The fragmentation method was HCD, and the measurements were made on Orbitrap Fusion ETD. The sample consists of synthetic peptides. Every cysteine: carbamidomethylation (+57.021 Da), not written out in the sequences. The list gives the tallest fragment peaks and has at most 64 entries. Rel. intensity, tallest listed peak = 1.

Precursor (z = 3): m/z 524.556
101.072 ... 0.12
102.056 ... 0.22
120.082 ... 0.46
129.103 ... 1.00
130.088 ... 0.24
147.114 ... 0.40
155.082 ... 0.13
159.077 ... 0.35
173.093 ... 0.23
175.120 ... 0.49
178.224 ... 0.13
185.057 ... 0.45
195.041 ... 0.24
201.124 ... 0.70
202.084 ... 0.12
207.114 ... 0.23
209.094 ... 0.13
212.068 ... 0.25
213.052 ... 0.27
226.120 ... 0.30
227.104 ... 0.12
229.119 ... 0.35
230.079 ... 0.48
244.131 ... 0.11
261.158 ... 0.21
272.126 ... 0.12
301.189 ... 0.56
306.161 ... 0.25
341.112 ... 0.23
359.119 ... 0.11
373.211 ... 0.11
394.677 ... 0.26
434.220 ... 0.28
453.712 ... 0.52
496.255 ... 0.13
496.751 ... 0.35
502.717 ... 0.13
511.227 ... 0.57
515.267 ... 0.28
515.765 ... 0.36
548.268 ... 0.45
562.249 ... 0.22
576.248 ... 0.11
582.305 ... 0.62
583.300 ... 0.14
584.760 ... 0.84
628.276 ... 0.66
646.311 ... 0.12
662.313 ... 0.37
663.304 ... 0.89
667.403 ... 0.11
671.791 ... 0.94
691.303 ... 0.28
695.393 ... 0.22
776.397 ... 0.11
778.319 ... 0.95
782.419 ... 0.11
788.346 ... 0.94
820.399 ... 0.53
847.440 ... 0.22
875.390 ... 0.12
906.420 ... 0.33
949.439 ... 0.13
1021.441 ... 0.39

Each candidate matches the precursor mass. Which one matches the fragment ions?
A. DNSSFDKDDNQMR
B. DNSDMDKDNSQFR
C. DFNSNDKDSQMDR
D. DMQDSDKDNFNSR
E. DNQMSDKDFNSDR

Select A (DNSSFDKDDNQMR).

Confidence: 0.99
Peak labels: y(1)+ (175.120), y(2)+ (306.161), y(3)+ (434.220), y(4)+ (548.268), y(6)+ (778.319), y(7)+ (906.420), y(7)++ (453.712), y(8)+ (1021.441), y(8)++ (511.227), y(9)++ (584.760), y(10)++ (628.276), y(11)++ (671.791), b(2)+ (230.079), y(8)-NH3++ (502.717), y(9)-NH3++ (576.248), b(2)-H2O+ (212.068), b(2)-NH3+ (213.052), a(2)+ (202.084), int DK (244.131), imm. Q (101.072), imm. F (120.082)